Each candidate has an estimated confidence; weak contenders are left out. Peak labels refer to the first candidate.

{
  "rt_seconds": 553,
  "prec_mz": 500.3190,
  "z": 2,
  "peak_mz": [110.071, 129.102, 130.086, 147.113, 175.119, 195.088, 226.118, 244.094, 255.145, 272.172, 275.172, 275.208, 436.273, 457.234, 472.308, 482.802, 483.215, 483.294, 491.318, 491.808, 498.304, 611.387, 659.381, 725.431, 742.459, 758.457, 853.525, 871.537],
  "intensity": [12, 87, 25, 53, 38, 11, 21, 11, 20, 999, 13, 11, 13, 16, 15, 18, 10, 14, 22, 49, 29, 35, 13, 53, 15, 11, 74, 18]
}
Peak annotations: y1 = 147.11 | y2 = 275.21 | b4 = 498.30 | b5 = 611.39 | b6 = 725.43 | b7 = 853.53 | y1-H2O = 129.10 | y1-NH3 = 130.09 | p-H2O++ = 491.32 | p-NH3++ = 491.81
Sequence: VRIEINKK (confident, 99%)
Formula: C44H82N14O12 | Bonds covered: 4 of 7 | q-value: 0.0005 | Species: Akkermansia muciniphila

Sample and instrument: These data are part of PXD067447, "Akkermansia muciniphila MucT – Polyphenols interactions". The sample was sourced from Akkermansia muciniphila ATCC BAA-835. Experimental condition: strain: MucT (ATCC BAA-835); material: cells; medium: basal medium; treatment: vehicle control; time: 12 h. Proteins were digested with trypsin. Recorded with HCD fragmentation (instrument: Orbitrap Exploris 480).